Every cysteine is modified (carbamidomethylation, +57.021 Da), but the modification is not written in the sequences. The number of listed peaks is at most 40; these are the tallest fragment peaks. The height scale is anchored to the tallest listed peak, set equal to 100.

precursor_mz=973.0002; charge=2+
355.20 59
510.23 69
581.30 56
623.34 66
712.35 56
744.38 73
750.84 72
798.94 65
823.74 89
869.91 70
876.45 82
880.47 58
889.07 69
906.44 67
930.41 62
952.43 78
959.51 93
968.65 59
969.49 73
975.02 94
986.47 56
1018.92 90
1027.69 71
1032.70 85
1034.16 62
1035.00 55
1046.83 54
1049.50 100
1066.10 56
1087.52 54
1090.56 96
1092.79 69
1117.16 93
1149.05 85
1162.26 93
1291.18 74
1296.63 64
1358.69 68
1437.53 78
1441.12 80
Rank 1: EGEGLINSQMIEGIIVDK
Estimated confidence: tentative
Observed mass: 1943.986 Da
Fragment annotation: 581.30 -> b6-H2O

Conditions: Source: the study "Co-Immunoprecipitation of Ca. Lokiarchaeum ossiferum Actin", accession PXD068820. The sample derives from Candidatus Lokiarchaeum ossiferum. Sample conditions: material: formaldehyde-crosslinked cell lysate; treatment: anti-Lokiactin antibody pull-down; extract: immunoprecipitation, on-bead digest. The proteins were cleaved with trypsin. The spectra were recorded on timsTOF HT.